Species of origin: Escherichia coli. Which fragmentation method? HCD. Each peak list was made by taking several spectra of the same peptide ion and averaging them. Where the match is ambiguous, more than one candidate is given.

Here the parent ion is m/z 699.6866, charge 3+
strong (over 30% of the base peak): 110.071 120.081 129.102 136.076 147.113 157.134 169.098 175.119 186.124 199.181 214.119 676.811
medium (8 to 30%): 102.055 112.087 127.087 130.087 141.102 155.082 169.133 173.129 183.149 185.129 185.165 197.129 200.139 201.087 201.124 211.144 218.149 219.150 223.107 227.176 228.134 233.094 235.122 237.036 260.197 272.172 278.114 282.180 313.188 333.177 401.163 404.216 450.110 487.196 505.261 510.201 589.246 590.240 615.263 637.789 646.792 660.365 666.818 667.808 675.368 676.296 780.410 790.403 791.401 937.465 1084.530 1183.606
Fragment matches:
147.113  y1
260.197  y2
660.365  y6
791.401  y7
227.176  b2
129.102  y1-H2O
130.087  y1-NH3
199.181  a2
228.134  GAV internal
401.163  AAEE internal
102.055  imm. E
Top candidate: IIVAC[Hex]GGAVATSTMAAEEIK
How sure: fairly confident
Modifications: a hexose on C5
Chemical formula: C88H153N21O33S2
Calculated monoisotopic mass: 2096.0381 Da
Share of listed intensity explained: 19%
From protein: PTS system galactitol-specific EIIB component (gatB, P37188)
Location: 5-24
Organism: Escherichia coli
Residues the ladder does not order: V3-T13, A15-E18